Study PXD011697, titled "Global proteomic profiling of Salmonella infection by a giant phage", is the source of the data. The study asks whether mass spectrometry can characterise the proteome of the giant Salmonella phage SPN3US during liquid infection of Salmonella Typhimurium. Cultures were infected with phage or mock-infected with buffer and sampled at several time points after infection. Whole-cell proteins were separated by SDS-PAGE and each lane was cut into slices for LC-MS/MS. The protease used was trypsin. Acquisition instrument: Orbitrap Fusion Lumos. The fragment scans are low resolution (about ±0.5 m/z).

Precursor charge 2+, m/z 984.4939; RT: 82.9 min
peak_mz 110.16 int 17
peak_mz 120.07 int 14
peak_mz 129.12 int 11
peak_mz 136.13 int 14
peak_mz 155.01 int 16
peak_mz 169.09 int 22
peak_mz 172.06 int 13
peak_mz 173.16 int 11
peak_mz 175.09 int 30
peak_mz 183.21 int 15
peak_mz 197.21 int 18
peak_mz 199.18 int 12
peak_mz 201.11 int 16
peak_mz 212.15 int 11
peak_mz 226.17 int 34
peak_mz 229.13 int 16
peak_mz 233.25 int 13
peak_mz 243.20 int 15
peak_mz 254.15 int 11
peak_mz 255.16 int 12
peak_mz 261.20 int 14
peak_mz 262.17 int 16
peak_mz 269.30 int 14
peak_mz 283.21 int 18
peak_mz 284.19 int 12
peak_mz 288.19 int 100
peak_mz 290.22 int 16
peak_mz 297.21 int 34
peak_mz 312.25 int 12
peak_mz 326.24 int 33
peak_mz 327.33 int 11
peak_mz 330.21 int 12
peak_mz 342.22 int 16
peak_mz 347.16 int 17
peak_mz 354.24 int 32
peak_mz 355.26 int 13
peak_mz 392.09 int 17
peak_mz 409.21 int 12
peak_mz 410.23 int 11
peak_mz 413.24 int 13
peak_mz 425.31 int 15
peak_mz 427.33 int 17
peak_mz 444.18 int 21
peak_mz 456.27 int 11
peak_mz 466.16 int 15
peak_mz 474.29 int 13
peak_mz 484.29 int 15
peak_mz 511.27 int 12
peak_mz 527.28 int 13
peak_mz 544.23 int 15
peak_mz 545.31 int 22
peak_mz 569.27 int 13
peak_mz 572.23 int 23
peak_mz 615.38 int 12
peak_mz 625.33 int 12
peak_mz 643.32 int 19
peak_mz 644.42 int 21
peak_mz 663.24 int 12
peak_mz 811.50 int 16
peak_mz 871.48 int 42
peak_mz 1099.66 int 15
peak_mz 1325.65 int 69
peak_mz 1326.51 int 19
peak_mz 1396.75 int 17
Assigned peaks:
175.09 y1 +R
288.19 y2 +L
474.29 y4 +AD
545.31 y5 +A
644.42 y6 +V
871.48 y9 +GGI
1099.66 y11 +DI
1325.65 y13 +PE
1396.75 y14 +A
811.50 y17++ +PGA
290.22 b2 +W(+31.99)A
347.16 b3 +G
444.18 b4 +P
572.23 b6 +GA
643.32 b7 +A
456.27 y4-H2O
527.28 y5-H2O
625.33 b7-H2O
262.17 a2
544.23 a6
1326.51 y13 isotope
Putative IDs:
1) W(+31.99)AGPGAAPEDIGGIVAADLR - fairly confident
PTMs: dioxidation on W1; Molecular formula: C86H134N24O29; Calculated mass: 1966.9749 Da; Intensity explained: 44%; Bonds covered: 12 of 19; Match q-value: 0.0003; Observed mass: 1966.973 Da